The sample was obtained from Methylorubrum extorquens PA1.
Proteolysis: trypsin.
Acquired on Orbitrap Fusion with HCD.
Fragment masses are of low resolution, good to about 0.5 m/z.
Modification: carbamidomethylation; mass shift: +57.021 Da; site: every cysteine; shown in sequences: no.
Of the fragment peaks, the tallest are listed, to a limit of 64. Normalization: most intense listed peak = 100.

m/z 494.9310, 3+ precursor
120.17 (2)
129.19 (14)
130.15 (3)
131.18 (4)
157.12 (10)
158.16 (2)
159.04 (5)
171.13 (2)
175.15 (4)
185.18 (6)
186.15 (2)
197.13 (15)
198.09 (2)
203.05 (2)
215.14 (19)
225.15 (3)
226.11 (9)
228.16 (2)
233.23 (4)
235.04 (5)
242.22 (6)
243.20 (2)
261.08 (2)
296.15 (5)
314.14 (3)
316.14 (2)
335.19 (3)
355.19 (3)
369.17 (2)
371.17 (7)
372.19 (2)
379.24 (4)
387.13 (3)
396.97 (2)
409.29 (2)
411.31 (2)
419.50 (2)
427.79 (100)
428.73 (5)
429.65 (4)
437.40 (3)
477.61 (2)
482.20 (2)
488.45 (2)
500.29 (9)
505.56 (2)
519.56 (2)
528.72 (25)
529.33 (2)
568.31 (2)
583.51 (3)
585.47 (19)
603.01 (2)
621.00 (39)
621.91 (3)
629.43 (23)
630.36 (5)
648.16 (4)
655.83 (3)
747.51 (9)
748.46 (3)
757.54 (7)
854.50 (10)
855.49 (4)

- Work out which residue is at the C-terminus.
  R (arginine).

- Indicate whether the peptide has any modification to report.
  No reportable modification.

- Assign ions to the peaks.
  157.12 y1-H2O
175.15 y1
215.14 a2
225.15 b2-H2O
226.11 b2-NH3
314.14 b3
379.24 y6++
409.29 b4-H2O
427.79 y7++ or b8++
500.29 y4
528.72 y9++
585.47 y10++
621.00 y11++
629.43 y5 or b6
757.54 y6
854.50 y7 or b8

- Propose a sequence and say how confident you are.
  1) EIALSDPKEEPVR | very high

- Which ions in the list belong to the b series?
  b3.

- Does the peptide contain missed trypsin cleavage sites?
  1: after K8.

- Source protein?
  Phosphomethylpyrimidine synthase (thiC, A0AAX3WLL3), residues 45 to 57.